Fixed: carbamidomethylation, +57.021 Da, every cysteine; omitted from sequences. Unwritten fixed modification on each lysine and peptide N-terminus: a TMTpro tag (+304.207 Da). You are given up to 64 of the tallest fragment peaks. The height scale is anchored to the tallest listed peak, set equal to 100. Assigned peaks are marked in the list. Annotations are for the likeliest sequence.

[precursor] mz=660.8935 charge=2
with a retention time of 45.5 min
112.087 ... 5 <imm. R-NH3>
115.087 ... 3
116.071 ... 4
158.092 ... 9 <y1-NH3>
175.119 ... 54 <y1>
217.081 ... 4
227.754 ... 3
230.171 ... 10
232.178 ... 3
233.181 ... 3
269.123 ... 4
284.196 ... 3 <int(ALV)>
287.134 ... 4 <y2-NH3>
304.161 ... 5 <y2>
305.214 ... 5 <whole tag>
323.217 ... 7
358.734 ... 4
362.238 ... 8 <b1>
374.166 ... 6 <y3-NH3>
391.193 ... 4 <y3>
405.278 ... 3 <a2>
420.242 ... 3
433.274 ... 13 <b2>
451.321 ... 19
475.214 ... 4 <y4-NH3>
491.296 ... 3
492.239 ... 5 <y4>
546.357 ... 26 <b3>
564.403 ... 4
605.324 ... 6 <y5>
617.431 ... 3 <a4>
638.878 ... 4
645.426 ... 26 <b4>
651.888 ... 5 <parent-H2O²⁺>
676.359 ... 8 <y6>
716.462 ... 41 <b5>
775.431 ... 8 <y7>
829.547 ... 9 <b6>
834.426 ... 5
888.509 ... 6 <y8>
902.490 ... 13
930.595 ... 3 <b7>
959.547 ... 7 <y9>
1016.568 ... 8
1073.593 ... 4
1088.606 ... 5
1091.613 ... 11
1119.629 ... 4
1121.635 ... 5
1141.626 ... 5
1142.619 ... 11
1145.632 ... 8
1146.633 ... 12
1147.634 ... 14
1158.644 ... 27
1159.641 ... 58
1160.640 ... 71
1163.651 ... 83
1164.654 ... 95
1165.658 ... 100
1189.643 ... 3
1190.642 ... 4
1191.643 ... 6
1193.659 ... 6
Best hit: GALVALTSER
Est. probability: 0.99
PTMs: only the fixed ones; Molecular formula: C51[13C]7H102N14[15N]2O18; Theoretical neutral mass: 1319.7734 Da; Precursor mass error: -0.7 ppm; Matched intensity: 30%; Bonds covered: 9 of 9; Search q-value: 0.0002; Neutral mass: 1319.772 Da; Order taken from the database: none

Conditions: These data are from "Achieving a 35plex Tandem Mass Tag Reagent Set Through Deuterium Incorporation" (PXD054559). The sample comes from Homo sapiens. Sample details: material: cells. enzyme=trypsin. Precursors were fragmented using HCD.